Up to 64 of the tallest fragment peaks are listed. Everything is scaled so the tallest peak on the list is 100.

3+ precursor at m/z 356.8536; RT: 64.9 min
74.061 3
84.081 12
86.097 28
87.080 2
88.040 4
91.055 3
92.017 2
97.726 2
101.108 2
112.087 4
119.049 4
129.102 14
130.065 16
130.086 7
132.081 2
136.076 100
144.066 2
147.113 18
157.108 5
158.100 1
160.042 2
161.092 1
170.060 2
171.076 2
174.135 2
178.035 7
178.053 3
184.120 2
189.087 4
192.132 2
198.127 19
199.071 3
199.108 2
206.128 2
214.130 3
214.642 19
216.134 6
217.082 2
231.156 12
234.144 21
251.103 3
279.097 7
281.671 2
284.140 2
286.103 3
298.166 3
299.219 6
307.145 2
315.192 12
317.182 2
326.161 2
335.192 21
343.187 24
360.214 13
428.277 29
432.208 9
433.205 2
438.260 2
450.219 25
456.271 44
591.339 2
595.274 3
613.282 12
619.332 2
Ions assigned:
136.076 imm. Y
456.271 b3
428.277 a3
86.097 imm. L/I
450.219 y4
343.187 b2
234.144 y2
335.192 y3
147.113 y1
129.102 y1-H2O
613.282 y5
84.081 imm. K-NH3
315.192 a2
432.208 y4-H2O
130.086 y1-NH3
279.097 internal-YD
216.134 y2-H2O
112.087 imm. R-NH3
88.040 imm. D
189.087 internal-TS
595.274 y5-H2O
199.071 internal-DT-H2O
74.061 y1++
251.103 internal-YD-CO
317.182 y3-H2O
591.339 a4
619.332 b4
217.082 internal-DT
307.145 y5++
171.076 internal-TS-H2O
326.161 b2-NH3
101.108 imm. K
438.260 b3-H2O
161.092 internal-TS-CO
Suggested sequence: RWIYDTSK, near certain, 99%
Theoretical neutral mass: 1067.5400 Da
Mass error: -1.0 ppm
Matched intensity: 75%
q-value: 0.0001
Measured neutral mass: 1067.539 Da
Residues whose order the peaks leave open: R1-W2

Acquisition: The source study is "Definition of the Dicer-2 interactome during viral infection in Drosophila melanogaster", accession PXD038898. The sample was taken from Drosophila melanogaster. Recorded for this sample: material: whole adult flies; extract: anti-GFP immunoprecipitate. Peptides were generated by digestion with trypsin. Data were collected on Q Exactive.